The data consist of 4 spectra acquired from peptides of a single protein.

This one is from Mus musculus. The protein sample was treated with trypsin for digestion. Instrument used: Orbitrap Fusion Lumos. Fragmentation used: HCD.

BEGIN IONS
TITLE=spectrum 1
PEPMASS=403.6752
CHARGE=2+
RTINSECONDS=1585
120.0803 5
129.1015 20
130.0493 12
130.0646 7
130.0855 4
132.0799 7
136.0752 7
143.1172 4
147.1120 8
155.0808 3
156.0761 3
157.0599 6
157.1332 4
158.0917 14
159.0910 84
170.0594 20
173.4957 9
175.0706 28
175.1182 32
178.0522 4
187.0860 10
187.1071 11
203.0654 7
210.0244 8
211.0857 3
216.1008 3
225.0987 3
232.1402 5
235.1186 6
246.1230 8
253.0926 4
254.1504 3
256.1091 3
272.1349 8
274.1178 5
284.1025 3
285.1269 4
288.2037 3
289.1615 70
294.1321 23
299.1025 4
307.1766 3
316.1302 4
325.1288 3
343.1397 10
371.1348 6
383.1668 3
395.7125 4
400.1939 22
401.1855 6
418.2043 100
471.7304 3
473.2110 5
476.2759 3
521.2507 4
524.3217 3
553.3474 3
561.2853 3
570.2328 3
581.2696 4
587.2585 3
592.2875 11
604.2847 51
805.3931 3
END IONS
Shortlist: {"DSWEGGR": 0.99}
Peaks accounted for: y(1) (175.12) | y(2) (232.14) | y(3) (289.16) | y(4) (418.20) | y(5) (604.28) | b(2) (203.07) | y(1)-NH3 (158.09) | y(3)-NH3 (272.13) | y(4)-H2O (400.19) | y(5)-NH3 (587.26) | y(5)-NH3++ (294.13) | b(3)-H2O (371.13) | a(2) (175.07) | int SW-CO (246.12) | int SW-H2O (256.11) | int SW (274.12) | int WE (316.13) | W immonium (159.09)

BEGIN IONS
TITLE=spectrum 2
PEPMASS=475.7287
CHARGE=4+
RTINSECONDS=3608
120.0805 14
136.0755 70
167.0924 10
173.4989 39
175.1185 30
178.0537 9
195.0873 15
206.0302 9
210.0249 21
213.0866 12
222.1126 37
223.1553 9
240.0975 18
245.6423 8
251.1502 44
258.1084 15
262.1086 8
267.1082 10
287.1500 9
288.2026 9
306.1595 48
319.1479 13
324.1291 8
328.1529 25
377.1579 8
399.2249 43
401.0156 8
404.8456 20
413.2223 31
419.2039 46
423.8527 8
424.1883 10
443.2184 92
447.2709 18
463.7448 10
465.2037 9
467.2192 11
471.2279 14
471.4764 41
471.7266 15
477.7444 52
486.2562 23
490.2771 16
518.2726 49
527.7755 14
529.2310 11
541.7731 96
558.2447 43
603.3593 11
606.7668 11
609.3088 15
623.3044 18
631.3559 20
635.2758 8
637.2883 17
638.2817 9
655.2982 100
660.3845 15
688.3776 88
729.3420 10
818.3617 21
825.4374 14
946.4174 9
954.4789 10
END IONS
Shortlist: {"FRDVLGHEQYPDHMR": 0.99}
Peaks accounted for: y(1) (175.12) | y(2) (306.16) | y(3) (443.22) | y(3)++ (222.11) | y(4) (558.24) | y(5) (655.30) | y(5)++ (328.15) | y(6) (818.36) | y(7) (946.42) | y(9)++ (606.77) | y(9)+++ (404.85) | y(10)++ (635.28) | y(10)+++ (423.85) | b(3) (419.20) | b(4) (518.27) | b(5) (631.36) | b(6) (688.38) | b(7) (825.44) | b(7)++ (413.22) | b(8) (954.48) | b(8)++ (477.74) | b(9)++ (541.77) | b(10)++ (623.30) | b(12)++ (729.34) | y(5)-H2O (637.29) | y(5)-H2O++ (319.15) | y(7)-NH3++ (465.20) | y(8)-H2O++ (529.23) | b(2)-NH3 (287.15) | a(4) (490.28) | a(5) (603.36) | a(6) (660.38) | parent-H2O++++ (471.23) | parent-NH3++++ (471.48) | int GH-CO (167.09) | int GH (195.09) | int PD (213.09) | int EQ-H2O (240.10) | int EQ (258.11) | int HE (267.11) | int GHE (324.13) | F immonium (120.08) | Y immonium (136.08) | y(10)+++ iso1 (424.19) | parent-NH3++++ iso1 (471.73)

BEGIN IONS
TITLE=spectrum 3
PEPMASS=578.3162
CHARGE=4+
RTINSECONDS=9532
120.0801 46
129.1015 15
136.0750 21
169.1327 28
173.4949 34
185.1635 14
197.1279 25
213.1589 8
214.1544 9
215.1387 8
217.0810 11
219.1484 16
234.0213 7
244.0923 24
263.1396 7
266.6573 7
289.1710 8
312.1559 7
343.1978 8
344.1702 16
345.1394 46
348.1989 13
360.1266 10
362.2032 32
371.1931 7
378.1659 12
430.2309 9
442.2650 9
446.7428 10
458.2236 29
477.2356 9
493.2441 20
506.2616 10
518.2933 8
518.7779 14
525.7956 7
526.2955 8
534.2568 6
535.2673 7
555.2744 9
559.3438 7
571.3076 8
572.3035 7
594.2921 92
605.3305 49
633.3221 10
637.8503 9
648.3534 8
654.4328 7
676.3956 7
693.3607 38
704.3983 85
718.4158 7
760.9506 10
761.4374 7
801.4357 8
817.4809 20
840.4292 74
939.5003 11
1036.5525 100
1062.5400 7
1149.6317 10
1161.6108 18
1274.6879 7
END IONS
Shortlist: {"VKDVYVITDQIPVFVTMSQK": 0.99}
Peaks accounted for: y(3) (362.20) | y(4) (493.24) | y(5) (594.29) | y(6) (693.36) | y(7) (840.43) | y(8) (939.50) | y(9) (1036.55) | y(9)++ (518.78) | y(10) (1149.63) | b(3) (343.20) | b(4) (442.27) | b(5) (605.33) | b(6) (704.40) | b(7) (817.48) | b(10) (1161.61) | b(11) (1274.69) | b(11)++ (637.85) | y(1)-H2O (129.10) | b(10)-H2O++ (572.30) | int PV-CO (169.13) | int VI-CO (185.16) | int PV (197.13) | int VI (213.16) | int IT (215.14) | int TD (217.08) | int DQ (244.09) | int VY (263.14) | int TDQ (345.14) | int DVY (378.17) | int ITDQ (458.22) | int DVYV (477.24) | int KDVY (506.26) | F immonium (120.08) | Y immonium (136.08)

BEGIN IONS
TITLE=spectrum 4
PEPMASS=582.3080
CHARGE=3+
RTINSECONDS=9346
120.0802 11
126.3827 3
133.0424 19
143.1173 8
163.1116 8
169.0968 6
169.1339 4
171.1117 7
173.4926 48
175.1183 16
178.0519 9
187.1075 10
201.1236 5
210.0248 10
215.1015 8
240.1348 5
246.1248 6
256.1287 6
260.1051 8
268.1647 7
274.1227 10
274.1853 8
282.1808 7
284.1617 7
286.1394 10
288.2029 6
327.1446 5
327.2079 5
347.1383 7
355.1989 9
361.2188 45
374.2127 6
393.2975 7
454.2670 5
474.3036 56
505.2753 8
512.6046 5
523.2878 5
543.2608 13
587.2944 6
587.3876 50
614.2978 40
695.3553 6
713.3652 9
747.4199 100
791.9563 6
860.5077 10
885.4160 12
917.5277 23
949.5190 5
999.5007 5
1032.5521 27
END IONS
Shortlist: {"VC[Carbamidomethyl]SPVAVDGLC[Carbamidomethyl]LLSVR": 0.99}
Peaks accounted for: y(1) (175.12) | y(2) (274.19) | y(3) (361.22) | y(4) (474.30) | y(5) (587.39) | y(6) (747.42) | y(6)++ (374.21) | y(7) (860.51) | y(8) (917.53) | y(9) (1032.55) | b(2) (260.11) | b(3) (347.14) | b(5) (543.26) | b(6) (614.30) | b(7) (713.37) | b(9) (885.42) | b(7)-H2O (695.36) | int VA-CO (143.12) | int SV-H2O (169.10) | int VA (171.11) | int SV (187.11) | int LS (201.12) | int VD (215.10) | int LC[Carbamidomethyl]-CO (246.12) | int PVA (268.16) | int LC[Carbamidomethyl] (274.12) | int SPV (284.16) | int AVD (286.14) | int SPVA (355.20) | C(cam) immonium (133.04)

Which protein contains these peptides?
Transmembrane glycoprotein NMB (Gpnmb, Q99P91).

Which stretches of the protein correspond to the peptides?
FRDVLGHEQYPDHMR (25-39), DSWEGGR (71-77), VKDVYVITDQIPVFVTMSQK (226-245), VCSPVAVDGLCLLSVR (444-459).

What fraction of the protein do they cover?
The peptides cover 58 of the 574 residues, i.e. 10%.